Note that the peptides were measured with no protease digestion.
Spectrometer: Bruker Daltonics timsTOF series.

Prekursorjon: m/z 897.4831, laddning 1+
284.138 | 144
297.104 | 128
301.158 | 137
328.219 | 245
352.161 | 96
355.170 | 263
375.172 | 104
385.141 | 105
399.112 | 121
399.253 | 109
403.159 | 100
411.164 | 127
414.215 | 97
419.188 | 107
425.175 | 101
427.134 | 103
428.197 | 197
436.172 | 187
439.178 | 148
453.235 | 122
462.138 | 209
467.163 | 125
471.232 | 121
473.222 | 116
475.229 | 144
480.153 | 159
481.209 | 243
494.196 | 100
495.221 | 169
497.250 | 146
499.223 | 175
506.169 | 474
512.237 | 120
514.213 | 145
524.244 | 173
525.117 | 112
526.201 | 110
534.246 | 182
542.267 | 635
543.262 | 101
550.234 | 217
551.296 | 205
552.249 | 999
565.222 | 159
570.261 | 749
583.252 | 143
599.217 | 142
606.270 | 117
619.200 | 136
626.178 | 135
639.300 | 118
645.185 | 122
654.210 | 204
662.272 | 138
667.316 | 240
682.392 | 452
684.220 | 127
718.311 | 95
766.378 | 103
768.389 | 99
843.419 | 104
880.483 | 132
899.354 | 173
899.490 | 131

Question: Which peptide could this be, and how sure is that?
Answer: GSAPWAPVL
Probability correct: 99%

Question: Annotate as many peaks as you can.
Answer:
b6-H2O 552.249
b6 570.261
a6 542.267
y6 682.392
internal APW 355.170
y3 328.219
b5-H2O 481.209
b7 667.316
internal PWAPV 551.296
b5 499.223
a5 471.232
y4 399.253
b8 766.378
a6 isotope 543.262

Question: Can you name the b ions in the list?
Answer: b5, b6, b7 and b8.

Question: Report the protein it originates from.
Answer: Dipeptidyl peptidase 2 (DPP7, Q9UHL4), residues 2 to 10.